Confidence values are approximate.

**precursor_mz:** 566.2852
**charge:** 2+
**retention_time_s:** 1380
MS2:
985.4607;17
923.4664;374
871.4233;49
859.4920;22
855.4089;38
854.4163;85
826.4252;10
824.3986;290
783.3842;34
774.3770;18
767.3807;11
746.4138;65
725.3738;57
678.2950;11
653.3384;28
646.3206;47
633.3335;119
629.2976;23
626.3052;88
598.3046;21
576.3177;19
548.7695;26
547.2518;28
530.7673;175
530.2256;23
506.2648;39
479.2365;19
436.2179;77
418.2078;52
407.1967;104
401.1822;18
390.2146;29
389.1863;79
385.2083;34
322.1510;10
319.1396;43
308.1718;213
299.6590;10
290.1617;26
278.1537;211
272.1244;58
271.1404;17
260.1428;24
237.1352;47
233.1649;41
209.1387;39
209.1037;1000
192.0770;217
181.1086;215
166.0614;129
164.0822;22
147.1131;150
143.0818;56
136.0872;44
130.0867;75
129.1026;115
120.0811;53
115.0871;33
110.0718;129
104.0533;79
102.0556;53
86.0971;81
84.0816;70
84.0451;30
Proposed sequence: AHVGNFVEMK
Confidence: 99%
Modifications: none
Formula: C50H78N14O14S
Matched intensity: 75%
Bonds covered: 9 of 9
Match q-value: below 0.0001
Neutral mass: 1130.556 Da
Order not shown by the fragments: none
Annotated peaks:
- y1, 147.1131
- y2, 278.1537
- y3, 407.1967
- y4, 506.2648
- y5, 653.3384
- y6, 767.3807
- y7, 824.3986
- y8, 923.4664
- y9^2, 530.7673
- b2, 209.1037
- b3, 308.1718
- b5, 479.2365
- b6, 626.3052
- b7, 725.3738
- b8, 854.4163
- b9, 985.4607
- y1-H2O, 129.1026
- y1-NH3, 130.0867
- y2-H2O, 260.1428
- y3-H2O, 389.1863
- b3-H2O, 290.1617
- a2, 181.1086
- a6, 598.3046
- a8, 826.4252
- internal HV-CO, 209.1387
- internal HV, 237.1352
- internal VGN, 271.1404
- internal GNF, 319.1396
- internal VGNF, 418.2078
- immonium E-H2O, 84.0451
- immonium K-NH3, 84.0816
- immonium E, 102.0556
- immonium M, 104.0533
- immonium H, 110.0718
- immonium F, 120.0811
- b8 isotope, 855.4089
Further peaks fit a co-eluting peptide: AAELLGTTQAR, charge 2, m/z 565.81; its peaks: b2 143.0818, b3 272.1244, b4 385.2083, y5 576.3177, y6 633.3335, y7 746.4138, y8 859.4920

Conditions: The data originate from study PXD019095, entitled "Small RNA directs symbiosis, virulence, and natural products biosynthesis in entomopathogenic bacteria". The sample was obtained from Photorhabdus laumondii. Enzyme: trypsin. The data come from Q Exactive.